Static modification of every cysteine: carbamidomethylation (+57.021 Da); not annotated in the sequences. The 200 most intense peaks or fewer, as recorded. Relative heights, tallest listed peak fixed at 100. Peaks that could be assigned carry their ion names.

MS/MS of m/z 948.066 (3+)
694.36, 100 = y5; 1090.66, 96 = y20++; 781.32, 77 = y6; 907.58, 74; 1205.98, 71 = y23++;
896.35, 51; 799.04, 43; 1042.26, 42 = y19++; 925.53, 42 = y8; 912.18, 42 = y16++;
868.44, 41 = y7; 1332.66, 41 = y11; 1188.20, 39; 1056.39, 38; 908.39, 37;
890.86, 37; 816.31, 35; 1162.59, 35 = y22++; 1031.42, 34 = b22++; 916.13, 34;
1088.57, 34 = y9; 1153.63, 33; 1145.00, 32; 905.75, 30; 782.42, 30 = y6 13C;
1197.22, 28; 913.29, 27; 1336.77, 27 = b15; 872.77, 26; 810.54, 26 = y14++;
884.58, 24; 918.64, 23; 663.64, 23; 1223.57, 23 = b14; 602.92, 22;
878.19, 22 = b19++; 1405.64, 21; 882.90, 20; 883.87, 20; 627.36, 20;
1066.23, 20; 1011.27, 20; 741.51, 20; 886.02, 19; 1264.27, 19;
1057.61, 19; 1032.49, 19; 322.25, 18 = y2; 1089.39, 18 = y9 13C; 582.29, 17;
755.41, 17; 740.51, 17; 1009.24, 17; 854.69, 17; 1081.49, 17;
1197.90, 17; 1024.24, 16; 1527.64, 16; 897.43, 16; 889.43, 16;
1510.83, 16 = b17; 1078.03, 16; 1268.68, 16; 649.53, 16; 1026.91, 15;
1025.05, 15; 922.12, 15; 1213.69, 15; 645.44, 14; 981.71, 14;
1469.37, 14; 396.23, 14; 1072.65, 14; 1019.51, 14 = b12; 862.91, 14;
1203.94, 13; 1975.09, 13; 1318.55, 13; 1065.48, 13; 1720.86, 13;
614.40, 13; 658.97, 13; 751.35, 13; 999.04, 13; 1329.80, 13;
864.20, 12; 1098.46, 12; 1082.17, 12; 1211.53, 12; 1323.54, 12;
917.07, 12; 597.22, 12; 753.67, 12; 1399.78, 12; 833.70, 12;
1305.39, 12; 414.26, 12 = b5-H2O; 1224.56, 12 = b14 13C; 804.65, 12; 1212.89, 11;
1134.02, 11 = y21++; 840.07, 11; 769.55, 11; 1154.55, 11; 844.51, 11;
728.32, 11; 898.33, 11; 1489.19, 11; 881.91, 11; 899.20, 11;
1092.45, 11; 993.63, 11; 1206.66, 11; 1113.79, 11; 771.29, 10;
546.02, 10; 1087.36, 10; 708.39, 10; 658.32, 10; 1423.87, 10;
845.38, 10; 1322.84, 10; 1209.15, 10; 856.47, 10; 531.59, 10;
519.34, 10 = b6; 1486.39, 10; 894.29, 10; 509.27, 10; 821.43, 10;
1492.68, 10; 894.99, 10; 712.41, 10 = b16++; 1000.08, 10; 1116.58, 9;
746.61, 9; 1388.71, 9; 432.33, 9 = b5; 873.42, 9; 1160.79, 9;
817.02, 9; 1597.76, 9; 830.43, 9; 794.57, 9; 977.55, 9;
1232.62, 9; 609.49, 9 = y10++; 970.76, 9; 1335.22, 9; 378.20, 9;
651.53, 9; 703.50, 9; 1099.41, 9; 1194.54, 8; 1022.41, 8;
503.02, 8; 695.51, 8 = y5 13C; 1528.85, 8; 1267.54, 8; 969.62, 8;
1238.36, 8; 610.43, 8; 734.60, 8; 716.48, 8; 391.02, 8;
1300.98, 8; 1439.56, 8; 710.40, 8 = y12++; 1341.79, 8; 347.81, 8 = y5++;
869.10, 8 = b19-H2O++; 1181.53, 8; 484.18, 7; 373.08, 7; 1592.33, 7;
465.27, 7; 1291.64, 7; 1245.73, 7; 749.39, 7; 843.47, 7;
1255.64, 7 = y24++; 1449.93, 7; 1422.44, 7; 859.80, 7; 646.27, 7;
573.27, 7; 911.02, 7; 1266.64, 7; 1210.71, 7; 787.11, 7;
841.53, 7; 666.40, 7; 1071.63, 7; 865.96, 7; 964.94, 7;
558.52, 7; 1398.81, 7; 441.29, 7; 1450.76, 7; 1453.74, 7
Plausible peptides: {"SSASVSGSPSDGGFISSDEYGSSPCDFR": "almost certain, 99%"}
Mods: only the fixed ones
Share of listed intensity explained: 29%
Neutral mass: 2841.176 Da

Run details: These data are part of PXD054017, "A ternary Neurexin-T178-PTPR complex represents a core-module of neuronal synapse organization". The study covers Mus musculus and Rattus norvegicus. Conditions of this sample: material: brain membrane fraction; treatment: affinity purification with anti-CAC1E; method: Orbitrap Elite, CID top10. Proteolysis was carried out with trypsin. Tandem mass spectra were obtained by CID. The fragment scans are low resolution (about ±0.5 m/z).